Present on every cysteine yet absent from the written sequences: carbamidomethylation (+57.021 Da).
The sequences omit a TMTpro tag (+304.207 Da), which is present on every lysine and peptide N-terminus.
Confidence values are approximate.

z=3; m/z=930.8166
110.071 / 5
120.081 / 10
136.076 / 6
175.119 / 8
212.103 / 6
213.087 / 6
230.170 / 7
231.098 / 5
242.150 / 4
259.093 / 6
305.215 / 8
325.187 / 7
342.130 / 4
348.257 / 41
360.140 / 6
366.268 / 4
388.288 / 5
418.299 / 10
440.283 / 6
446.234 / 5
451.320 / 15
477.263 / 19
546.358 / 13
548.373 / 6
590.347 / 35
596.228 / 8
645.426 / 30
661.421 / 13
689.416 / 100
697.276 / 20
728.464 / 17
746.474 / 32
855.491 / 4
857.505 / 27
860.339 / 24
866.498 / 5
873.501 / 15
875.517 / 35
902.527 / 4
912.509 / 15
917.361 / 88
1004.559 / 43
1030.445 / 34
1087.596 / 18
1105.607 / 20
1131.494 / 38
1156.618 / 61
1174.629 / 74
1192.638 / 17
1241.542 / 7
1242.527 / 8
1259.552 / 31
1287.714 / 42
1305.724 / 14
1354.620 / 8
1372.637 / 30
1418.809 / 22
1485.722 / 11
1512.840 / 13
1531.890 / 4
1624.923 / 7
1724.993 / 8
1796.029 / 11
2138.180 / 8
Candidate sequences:
* IQVTEETSLILQTLGYTCTCR, secure, 99%
Chemical formula: C113[13C]7H201N29[15N]2O40S2
Theoretical neutral mass: 2789.4264 Da
Cleavages seen: 18 of 20
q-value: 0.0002
Source protein: Adenylate cyclase type 2 (Adcy2, P26769)
Position in protein: 1039-1059
Organism: Rattus norvegicus
Order taken from the database: C18-C20
Explained peaks:
| m/z | ion |
|---|---|
| 917.361 | y_7 |
| 1174.629 | b_8-H2O |
| 1004.559 | b_6 |
| 1287.714 | b_9-H2O |
| 1131.494 | y_9 |
| 875.517 | b_5 |
| 1030.445 | y_8 |
| 746.474 | b_4 |
| 1259.552 | y_10 |
| 645.426 | b_3 |
| 1372.637 | y_11 |
| 857.505 | b_5-H2O |
| 860.339 | y_6 |
| 1418.809 | b_10 |
| 697.276 | y_5 |
| 1105.607 | b_7 |
| 1087.596 | b_7-H2O |
| 1192.638 | b_8 |
| 728.464 | b_4-H2O |
| 1305.724 | b_9 |
| 546.358 | b_2 |
| 1485.722 | y_12 |
| 418.299 | b_1 |
| 305.215 | intact tag |
| 596.228 | y_4 |
| 175.119 | y_1 |
| 1354.620 | y_11-H2O |
| 1242.527 | y_10-NH3 |
| 1241.542 | y_10-H2O |
| 213.087 | internal-TE-H2O |
| 259.093 | internal-EE |
| 136.076 | immonium Y |
| 360.140 | internal-TEE |
| 231.098 | internal-TE |
| 242.150 | internal-LQ |
| 1531.890 | b_11 |
| 342.130 | internal-TEE-H2O |

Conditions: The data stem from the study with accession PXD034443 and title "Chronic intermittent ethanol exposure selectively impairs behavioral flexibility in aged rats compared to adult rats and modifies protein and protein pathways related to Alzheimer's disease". Sample source (organism): Rattus norvegicus. Recorded for this sample: material: hippocampus; time: young adult (8 weeks old at start); tmt mix: ethanol gavage and water gavage rats; fraction: 10. Protease: trypsin. Run on Q Exactive HF.